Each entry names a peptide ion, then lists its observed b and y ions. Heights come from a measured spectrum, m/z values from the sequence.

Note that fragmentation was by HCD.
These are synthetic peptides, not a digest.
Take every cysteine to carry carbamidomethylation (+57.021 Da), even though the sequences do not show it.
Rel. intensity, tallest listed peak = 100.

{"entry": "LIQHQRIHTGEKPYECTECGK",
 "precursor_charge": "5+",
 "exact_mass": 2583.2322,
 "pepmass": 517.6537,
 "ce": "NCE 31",
 "mz_values": [147.113, 204.134, 227.175, 364.165, 376.553, 377.647, 388.730, 493.208, 513.801, 565.908, 567.978, 572.226, 594.255, 610.992, 657.357, 664.335, 698.018, 698.323, 721.405, 729.305, 741.032, 744.009, 754.286, 779.829, 883.328, 1046.392, 1143.445],
 "intensity_values": [60, 46, 29, 100, 6, 8, 12, 54, 19, 6, 8, 23, 73, 25, 17, 15, 8, 31, 10, 12, 6, 54, 58, 27, 29, 12, 29],
 "assignment": ["y1", "y2", "b2", "y3", "b9+++", "y6++", "b6++", "y4", "b8++", "y14+++", "b14+++", "y9++", "y5", "b15+++", "b11++", "b16+++", "b17+++", "y17+++", "b12++", "y12++", "b18+++", "y18+++", "y6", "y13++", "y7", "y8", "y9"]}

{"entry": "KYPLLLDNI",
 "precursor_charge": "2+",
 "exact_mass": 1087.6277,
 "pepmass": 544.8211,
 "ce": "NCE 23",
 "mz_values": [132.102, 246.145, 292.166, 361.172, 364.739, 389.218, 474.256, 479.274, 502.302, 587.340, 615.386, 728.471, 797.477, 843.497, 957.540],
 "intensity_values": [45, 51, 41, 37, 15, 7, 37, 16, 36, 14, 100, 79, 51, 84, 85],
 "assignment": ["y1", "y2", "b2", "y3", "b6++", "b3", "y4", "b8++", "b4", "y5", "b5", "b6", "y7", "b7", "b8"]}

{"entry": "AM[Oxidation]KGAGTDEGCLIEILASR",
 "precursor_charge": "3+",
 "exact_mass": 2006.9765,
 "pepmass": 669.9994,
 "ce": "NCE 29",
 "mz_values": [175.119, 219.080, 223.640, 262.151, 333.188, 347.175, 374.668, 401.245, 439.190, 446.272, 467.700, 475.233, 547.716, 559.356, 604.258, 633.302, 660.800, 688.399, 725.321, 748.329, 781.863, 801.483, 877.372, 914.567, 934.393, 1074.598, 1094.424, 1131.619, 1207.508, 1449.635],
 "intensity_values": [4, 5, 1, 8, 27, 1, 2, 4, 2, 31, 1, 2, 8, 39, 9, 1, 2, 100, 9, 6, 2, 59, 5, 18, 7, 2, 10, 5, 11, 2],
 "assignment": ["y1", "b2", "y4++", "y2", "y3", "b3", "b8++", "y7++", "b9++", "y4", "b10++", "b5", "b11++", "y5", "b12++", "b7", "b13++", "y6", "b14++", "b8", "b15++", "y7", "b9", "y8", "b10", "y9", "b11", "y10", "b12", "b14"]}

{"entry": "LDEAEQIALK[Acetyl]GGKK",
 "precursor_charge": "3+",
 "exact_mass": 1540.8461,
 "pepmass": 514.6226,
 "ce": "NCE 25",
 "mz_values": [147.113, 229.118, 336.724, 358.161, 372.242, 389.251, 428.784, 492.814, 557.335, 559.356, 592.854, 657.375, 672.440, 686.299, 714.888, 743.477, 799.383, 856.561, 984.620],
 "intensity_values": [1, 18, 1, 3, 2, 3, 1, 3, 9, 3, 23, 82, 5, 3, 100, 7, 1, 3, 2],
 "assignment": ["y1", "b2", "y6++", "b3", "y7++", "y4", "y8++", "y9++", "y10++", "y5", "y11++", "y12++", "y6", "b6", "y13++", "y7", "b7", "y8", "y9"]}

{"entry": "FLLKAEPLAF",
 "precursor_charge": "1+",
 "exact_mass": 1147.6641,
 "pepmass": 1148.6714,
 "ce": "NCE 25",
 "mz_values": [261.160, 374.244, 447.260, 502.339, 573.376, 576.303, 647.340, 702.419, 775.435, 799.471, 888.519, 912.555, 983.592, 1001.603],
 "intensity_values": [9, 8, 9, 9, 17, 3, 1, 100, 8, 2, 5, 12, 35, 2],
 "assignment": ["b2", "b3", "y4", "b4", "b5", "y5", "y6", "b6", "y7", "b7", "y8", "b8", "b9", "y9"]}

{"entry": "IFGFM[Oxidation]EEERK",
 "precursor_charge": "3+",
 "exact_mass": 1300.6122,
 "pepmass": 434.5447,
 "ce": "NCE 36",
 "mz_values": [147.113, 261.160, 303.214, 318.181, 345.674, 419.192, 432.257, 492.726, 521.237, 561.299, 594.771, 690.342, 837.377, 984.445, 1041.467],
 "intensity_values": [7, 8, 29, 2, 1, 23, 42, 15, 19, 53, 6, 100, 42, 5, 7],
 "assignment": ["y1", "b2", "y2", "b3", "y5++", "y6++", "y3", "y7++", "y8++", "y4", "y9++", "y5", "y6", "y7", "y8"]}

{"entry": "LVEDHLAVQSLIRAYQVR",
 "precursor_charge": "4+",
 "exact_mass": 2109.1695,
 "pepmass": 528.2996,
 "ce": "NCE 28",
 "mz_values": [175.119, 213.160, 354.190, 453.269, 457.229, 509.811, 551.990, 553.327, 590.332, 594.288, 617.357, 633.346, 666.369, 666.891, 702.410, 758.952, 778.409, 877.478],
 "intensity_values": [10, 15, 1, 1, 4, 2, 23, 26, 15, 7, 32, 100, 95, 21, 47, 20, 9, 4],
 "assignment": ["y1", "b2", "b6++", "y7++", "b4", "y8++", "y14+++", "y9++", "y15+++", "b5", "y10++", "y16+++", "y17+++", "y11++", "y12++", "y13++", "b7", "b8"]}